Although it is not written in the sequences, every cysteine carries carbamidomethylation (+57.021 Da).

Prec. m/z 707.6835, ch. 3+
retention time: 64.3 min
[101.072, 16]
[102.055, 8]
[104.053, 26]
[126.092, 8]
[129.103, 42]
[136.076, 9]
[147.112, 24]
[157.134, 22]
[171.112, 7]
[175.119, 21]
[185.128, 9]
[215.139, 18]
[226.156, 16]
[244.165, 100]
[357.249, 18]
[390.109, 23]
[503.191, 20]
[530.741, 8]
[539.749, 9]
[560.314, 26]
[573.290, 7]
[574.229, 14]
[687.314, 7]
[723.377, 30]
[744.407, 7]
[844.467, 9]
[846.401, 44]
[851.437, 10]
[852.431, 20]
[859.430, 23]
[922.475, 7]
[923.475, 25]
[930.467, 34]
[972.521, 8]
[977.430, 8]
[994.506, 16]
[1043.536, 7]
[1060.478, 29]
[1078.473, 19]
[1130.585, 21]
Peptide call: [Acetyl]-KFLDGNEMTLADCNLLPK (moderate)
Neutral mass: 2120.029 Da
Peak labels:
102.055: Imm-E
104.053: Imm-M
129.103: y1-H2O+
147.112: y1+
157.134: LA-CO internal
171.112: b1+
185.128: LA internal
215.139: TL internal
226.156: y2-H2O+
244.165: y2+
357.249: y3+
390.109: DCN internal
503.191: DCNL internal
530.741: b9-H2O++
539.749: b9++
744.407: y6+
846.401: b7+
859.430: y7+
930.467: y8+
977.430: b8+
1043.536: y9+
1060.478: b9-H2O+
1078.473: b9+

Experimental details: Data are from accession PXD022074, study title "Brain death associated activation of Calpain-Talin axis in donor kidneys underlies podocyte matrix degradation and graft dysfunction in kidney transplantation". Source organism: Homo sapiens. The sample: run type: fraction series; material: kidney cortex biopsy, pooled; fraction: gel slice 18. The peptides result from digestion with trypsin. The spectra were recorded on Q Exactive HF.